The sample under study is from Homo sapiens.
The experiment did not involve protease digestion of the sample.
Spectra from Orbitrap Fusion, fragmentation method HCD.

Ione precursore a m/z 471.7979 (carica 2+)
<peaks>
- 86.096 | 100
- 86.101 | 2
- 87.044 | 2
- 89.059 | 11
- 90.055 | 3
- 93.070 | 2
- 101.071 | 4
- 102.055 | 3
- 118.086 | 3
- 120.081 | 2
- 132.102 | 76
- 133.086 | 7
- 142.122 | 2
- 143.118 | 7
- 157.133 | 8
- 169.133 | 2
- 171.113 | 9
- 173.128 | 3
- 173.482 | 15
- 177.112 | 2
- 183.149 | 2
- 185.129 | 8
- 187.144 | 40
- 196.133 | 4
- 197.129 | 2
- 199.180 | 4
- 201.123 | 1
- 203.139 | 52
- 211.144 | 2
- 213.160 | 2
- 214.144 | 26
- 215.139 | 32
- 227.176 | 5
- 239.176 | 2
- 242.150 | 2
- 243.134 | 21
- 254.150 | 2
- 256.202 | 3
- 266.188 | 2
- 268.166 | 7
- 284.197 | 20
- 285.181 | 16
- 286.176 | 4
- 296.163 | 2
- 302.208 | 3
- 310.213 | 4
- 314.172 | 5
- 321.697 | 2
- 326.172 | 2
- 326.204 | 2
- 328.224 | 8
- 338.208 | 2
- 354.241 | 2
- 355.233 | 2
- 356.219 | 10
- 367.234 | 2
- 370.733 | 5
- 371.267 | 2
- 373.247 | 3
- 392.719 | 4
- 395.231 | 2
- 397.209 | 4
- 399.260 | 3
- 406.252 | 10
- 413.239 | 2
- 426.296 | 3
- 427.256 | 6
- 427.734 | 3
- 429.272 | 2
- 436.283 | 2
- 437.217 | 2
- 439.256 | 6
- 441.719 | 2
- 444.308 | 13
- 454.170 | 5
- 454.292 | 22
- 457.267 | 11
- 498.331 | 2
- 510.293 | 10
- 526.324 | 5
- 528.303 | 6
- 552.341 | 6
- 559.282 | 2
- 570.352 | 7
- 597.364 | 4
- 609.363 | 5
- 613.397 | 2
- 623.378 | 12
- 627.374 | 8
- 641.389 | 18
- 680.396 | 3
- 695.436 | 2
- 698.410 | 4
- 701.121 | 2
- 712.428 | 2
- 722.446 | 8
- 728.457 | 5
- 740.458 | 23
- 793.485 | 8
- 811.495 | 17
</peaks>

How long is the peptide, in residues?
Number of residues: 9.

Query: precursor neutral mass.
941.581 Da, calculated as (m/z − 1.00728) × 2.

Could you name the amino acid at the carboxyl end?
L/I (leucine or isoleucine).

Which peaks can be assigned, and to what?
{"86.096": "imm. L/I", "132.102": "y1", "203.139": "y2", "187.144": "a2", "215.139": "b2", "740.458": "b7", "243.134": "internal LE", "284.197": "y3-H2O", "641.389": "b6", "811.495": "b8", "623.378": "b6-H2O", "457.267": "b4", "356.219": "internal ILE", "171.113": "internal AV", "722.446": "b7-H2O", "185.129": "y2-H2O", "793.485": "b8-H2O", "328.224": "b3", "143.118": "internal AV-CO", "570.352": "b5", "439.256": "b4-H2O", "552.341": "b5-H2O", "427.256": "internal LEIA", "728.457": "y7", "227.176": "internal IL", "314.172": "internal EIA", "597.364": "y6-H2O", "310.213": "b3-H2O", "199.180": "internal IL-CO", "302.208": "y3", "102.055": "imm. E", "373.247": "y4", "242.150": "internal AVA", "197.129": "b2-H2O", "413.239": "internal EIAV", "355.233": "y4-H2O", "613.397": "a6", "296.163": "internal EIA-H2O", "429.272": "a4", "338.208": "internal ILE-H2O"}

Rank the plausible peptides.
TILEIAVAL [0.99]

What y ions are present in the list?
y1, y2, y3, y4 and y7.